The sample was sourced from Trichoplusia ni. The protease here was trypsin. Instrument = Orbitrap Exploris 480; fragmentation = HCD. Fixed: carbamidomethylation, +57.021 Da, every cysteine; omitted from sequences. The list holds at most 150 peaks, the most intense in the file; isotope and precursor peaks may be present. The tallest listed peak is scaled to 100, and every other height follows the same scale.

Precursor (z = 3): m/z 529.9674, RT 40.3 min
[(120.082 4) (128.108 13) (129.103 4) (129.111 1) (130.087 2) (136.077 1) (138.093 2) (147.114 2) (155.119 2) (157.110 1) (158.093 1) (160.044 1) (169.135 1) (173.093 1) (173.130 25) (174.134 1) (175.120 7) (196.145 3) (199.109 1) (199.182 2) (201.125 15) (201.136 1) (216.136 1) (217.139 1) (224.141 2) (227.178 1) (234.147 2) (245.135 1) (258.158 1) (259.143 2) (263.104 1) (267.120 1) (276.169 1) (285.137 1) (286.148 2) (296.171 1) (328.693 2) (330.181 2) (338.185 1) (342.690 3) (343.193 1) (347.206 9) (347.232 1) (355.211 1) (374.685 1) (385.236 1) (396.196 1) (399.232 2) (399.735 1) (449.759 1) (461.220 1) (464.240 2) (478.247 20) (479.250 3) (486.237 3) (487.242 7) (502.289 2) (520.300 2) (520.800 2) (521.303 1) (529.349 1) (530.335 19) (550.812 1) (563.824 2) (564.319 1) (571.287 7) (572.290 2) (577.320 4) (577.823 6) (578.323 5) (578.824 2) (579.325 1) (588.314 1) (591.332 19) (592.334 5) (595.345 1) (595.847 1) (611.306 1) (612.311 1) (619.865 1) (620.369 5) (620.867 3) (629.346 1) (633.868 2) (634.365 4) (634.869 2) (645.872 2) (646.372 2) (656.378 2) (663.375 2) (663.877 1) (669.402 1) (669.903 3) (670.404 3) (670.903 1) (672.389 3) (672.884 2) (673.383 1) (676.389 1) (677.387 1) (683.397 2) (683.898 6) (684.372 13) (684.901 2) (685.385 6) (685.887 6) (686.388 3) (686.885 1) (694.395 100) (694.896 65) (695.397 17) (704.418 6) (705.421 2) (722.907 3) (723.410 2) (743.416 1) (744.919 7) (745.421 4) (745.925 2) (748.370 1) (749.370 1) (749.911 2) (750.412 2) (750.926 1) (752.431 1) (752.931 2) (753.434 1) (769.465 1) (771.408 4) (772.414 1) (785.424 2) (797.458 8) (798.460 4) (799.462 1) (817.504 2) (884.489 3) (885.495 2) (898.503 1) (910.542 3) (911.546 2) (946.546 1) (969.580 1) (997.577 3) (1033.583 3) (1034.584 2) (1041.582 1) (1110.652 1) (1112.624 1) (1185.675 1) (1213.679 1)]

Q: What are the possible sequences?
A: VTPTRSEIIIMATR
Reliability: high, 99%

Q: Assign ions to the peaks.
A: y1 175.120, y2 276.169, y3 347.206, y4 478.247, y5 591.332, y5 2+ 296.171, y6 704.418, y7 817.504, y8 946.546, y9 1033.583, y10 2+ 595.345, y11 2+ 645.872, y12 2+ 694.395, y13 2+ 744.919, b2 201.125, b7 771.408, b8 884.489, b9 997.577, b10 1110.652, y1-H2O 157.110, y1-NH3 158.093, y2-H2O 258.158, y2-NH3 259.143, y3-NH3 330.181, y4-NH3 461.220, y12-H2O 2+ 685.385, y12-NH3 2+ 685.887, a2 173.130, a9 969.580, int. AT 173.093, int. TP 199.109, int. II-CO 199.182, int. IM-CO 217.139, int. II 227.178, int. IM 245.135, int. PTR 355.211, int. PTRSE 571.287, int. PTRSEI 684.372, a2 isotope 174.134, y4 isotope 479.250, int. PTRSE isotope 572.290, y5 isotope 592.334, y10 2+ isotope 595.847, y11 2+ isotope 646.372, y12-NH3 2+ isotope 686.388, y12-NH3 2+ 2nd isotope 686.885, y12 2+ isotope 694.896, y12 2+ 2nd isotope 695.397, y6 isotope 705.421, y13 2+ isotope 745.421, y13 2+ 2nd isotope 745.925, b7 isotope 772.414, b8 isotope 885.495, y9 isotope 1034.584

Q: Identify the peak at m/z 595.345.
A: m/z 595.345 is y10 2+: the last 10 residues (RSEIIIMATR), charge 2+.